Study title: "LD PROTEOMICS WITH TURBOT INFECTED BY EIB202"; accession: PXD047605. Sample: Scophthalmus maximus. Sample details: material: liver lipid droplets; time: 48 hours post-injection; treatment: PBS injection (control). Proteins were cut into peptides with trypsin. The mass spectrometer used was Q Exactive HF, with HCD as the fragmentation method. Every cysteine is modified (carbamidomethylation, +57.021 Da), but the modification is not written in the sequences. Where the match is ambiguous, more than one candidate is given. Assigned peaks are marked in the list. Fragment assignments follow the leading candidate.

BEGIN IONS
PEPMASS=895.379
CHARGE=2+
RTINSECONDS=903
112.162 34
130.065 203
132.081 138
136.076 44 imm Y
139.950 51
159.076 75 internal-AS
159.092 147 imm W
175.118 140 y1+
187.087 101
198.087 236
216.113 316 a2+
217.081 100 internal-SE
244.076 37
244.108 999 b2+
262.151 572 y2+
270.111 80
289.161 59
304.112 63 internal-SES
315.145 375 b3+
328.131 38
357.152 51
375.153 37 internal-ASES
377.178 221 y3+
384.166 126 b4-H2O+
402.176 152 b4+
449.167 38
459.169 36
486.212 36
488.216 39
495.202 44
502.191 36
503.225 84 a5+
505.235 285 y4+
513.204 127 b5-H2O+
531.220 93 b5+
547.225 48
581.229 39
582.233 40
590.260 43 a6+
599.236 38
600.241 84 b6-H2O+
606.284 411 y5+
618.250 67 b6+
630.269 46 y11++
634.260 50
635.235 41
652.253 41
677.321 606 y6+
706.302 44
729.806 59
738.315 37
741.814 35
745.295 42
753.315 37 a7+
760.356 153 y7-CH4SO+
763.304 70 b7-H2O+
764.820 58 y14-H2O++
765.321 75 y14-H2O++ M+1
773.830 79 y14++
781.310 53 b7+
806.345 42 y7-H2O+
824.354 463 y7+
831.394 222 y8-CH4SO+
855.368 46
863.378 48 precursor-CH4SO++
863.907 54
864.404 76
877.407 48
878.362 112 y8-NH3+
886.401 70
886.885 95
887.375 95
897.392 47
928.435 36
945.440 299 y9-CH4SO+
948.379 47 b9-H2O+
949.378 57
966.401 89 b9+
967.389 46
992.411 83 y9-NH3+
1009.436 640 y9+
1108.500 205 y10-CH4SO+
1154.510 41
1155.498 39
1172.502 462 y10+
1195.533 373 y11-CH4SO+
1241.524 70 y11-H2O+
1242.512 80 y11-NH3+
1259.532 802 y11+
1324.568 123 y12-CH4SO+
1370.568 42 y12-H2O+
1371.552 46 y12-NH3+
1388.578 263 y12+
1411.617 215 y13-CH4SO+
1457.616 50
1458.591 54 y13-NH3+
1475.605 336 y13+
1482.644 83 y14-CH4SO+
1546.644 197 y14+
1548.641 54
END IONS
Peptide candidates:
* GWASESYNAM(+15.99)ATQDSR, probability 0.99
Modifications: oxidation on M10
Elemental formula: C73H108N22O29S
Bonds covered: 13 of 15
Neutral mass: 1788.743 Da
Residues whose order the peaks leave open: G1-W2, N8-A9